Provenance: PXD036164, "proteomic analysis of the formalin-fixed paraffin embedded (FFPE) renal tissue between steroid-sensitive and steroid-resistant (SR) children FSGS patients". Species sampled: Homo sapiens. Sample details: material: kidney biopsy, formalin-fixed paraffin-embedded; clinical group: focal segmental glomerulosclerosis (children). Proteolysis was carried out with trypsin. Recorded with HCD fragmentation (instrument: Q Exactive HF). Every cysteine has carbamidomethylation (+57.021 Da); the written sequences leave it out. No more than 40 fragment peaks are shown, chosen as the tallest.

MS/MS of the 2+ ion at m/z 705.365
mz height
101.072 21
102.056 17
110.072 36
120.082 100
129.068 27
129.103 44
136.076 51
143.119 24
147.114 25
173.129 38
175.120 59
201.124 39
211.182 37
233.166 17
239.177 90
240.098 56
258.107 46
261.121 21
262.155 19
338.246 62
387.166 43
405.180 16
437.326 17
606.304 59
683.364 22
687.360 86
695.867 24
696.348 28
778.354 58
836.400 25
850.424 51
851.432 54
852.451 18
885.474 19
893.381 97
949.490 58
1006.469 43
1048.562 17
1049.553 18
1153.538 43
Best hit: TVLM[+15.9949]LADQM[+15.9949]ISR - 90%
Modifications: oxidation on M4 and oxidation on M9 | Monoisotopic mass: 1408.7054 Da | Explained intensity: 18% | Bond coverage: 5 of 11 | Precursor neutral mass: 1408.715 Da | Order not fixed by the main ion series: T1-V2, L3-M4, A6-I10
Peaks accounted for:
Q immonium 101.072
a2 173.129
y1 175.120
b2 201.124
y2 262.155
precursor-H2O++ 696.348
y7 836.400
y8 949.490
Likely interfering peptide: EQFLDGDGWTSR (2+), giving b3 405.180, y5 606.304, y7 778.354, y8 893.381, y9 1006.469, y10 1153.538